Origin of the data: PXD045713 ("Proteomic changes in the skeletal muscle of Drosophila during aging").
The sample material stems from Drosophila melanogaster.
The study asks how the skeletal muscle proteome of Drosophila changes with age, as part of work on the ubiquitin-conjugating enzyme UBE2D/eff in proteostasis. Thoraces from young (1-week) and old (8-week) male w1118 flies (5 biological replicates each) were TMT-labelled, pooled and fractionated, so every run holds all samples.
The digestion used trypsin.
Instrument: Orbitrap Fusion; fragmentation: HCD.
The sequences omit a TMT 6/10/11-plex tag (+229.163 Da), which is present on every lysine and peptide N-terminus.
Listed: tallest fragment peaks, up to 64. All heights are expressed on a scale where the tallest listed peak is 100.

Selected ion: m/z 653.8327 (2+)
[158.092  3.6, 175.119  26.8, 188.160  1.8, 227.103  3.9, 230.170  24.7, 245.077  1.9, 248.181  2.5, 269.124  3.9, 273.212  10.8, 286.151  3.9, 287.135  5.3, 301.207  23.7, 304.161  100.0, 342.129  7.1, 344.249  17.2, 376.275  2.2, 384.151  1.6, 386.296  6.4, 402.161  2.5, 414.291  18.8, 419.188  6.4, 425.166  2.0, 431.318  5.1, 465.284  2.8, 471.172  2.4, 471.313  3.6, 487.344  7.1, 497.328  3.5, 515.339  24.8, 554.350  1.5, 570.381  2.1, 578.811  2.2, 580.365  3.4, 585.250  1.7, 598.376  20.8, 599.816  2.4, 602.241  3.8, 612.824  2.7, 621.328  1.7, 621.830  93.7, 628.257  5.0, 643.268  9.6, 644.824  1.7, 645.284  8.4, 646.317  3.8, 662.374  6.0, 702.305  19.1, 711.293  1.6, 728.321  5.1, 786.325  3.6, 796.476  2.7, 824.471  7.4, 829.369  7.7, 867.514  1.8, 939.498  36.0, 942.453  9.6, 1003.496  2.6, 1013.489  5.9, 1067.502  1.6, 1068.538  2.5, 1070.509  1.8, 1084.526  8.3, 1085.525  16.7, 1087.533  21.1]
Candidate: ALTM[Oxidation]PEDER
Posterior probability: 90%
Theoretical neutral mass: 1305.6438 Da
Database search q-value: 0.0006
Protein match: BcDNA.GH08860 (Tps1, Q9Y119)
Protein's organism: Drosophila melanogaster
Precursor neutral mass: 1305.651 Da
Residues whose order the peaks leave open: P5-E6
Identified fragments: y2 at 304.161, prec-CH4SO 2+ at 621.830, b7-CH4SO at 939.498, y1 at 175.119, b3 at 515.339, whole tag at 230.170, b1 at 301.207, b4-CH4SO at 598.376, b2 at 414.291, a1 at 273.212, y8-CH4SO at 942.453, y5 at 645.284, y7-CH4SO at 829.369, b6-CH4SO at 824.471, a3 at 487.344, internal-PED at 342.129, a2 at 386.296, y3 at 419.188, b4 at 662.374, y2-NH3 at 287.135, y6-CH4SO at 728.321, y5-NH3 at 628.257, internal-PE at 227.103, y2-H2O at 286.151, y1-NH3 at 158.092, b3-H2O at 497.328, b7 at 1003.496, b8-CH4SO at 1068.538, y3-NH3 at 402.161, internal-PEDE at 471.172, internal-ED at 245.077, prec-H2O 2+ at 644.824